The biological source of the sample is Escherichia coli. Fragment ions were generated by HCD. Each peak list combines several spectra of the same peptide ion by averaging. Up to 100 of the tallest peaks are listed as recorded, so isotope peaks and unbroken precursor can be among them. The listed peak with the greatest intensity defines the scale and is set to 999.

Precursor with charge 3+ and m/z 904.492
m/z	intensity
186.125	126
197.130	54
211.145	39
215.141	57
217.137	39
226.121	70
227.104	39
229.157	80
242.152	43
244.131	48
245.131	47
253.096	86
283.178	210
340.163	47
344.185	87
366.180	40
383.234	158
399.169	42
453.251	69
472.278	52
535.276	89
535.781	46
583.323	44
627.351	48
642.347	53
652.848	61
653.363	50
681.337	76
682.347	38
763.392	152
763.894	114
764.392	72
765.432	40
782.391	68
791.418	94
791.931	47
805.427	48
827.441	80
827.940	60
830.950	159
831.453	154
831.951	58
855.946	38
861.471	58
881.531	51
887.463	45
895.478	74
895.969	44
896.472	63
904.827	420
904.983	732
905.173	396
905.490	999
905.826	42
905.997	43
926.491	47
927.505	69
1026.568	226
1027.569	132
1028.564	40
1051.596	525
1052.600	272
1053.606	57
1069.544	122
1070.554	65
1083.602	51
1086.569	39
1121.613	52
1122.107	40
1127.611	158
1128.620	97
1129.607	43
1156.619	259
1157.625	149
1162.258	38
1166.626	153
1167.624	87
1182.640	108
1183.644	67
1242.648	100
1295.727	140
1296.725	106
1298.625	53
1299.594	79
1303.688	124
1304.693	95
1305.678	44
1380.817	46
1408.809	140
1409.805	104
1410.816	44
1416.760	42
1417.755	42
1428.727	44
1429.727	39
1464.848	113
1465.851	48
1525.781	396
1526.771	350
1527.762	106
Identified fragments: y9 (1051.596); y10 (1166.626); y11 (1303.688); y12 (1416.760); y13++ (765.432); b5 (642.347); b9 (1069.544); b9++ (535.276); b10 (1182.640); b11 (1295.727); b12 (1408.809); b14++ (830.950); b20++ (1156.619); y18-H2O++ (1026.568); a12 (1380.817); internal IHD (366.180); b9++ isotope (535.781); b14++ isotope (831.453); b14++ 2nd isotope (831.951); y9 isotope (1052.600); y9 2nd isotope (1053.606); b9 isotope (1070.554); y10 isotope (1167.624); b10 isotope (1183.644); b11 isotope (1296.725); y11 isotope (1304.693); y11 2nd isotope (1305.678); b12 isotope (1409.805); b12 2nd isotope (1410.816); y12 isotope (1417.755)
Interpretation: AWRLDLENAILIHDPQLELAPQR, confident
Order not fixed by the main ion series: A1-D5, L6-A9, P15-A20, P21-R23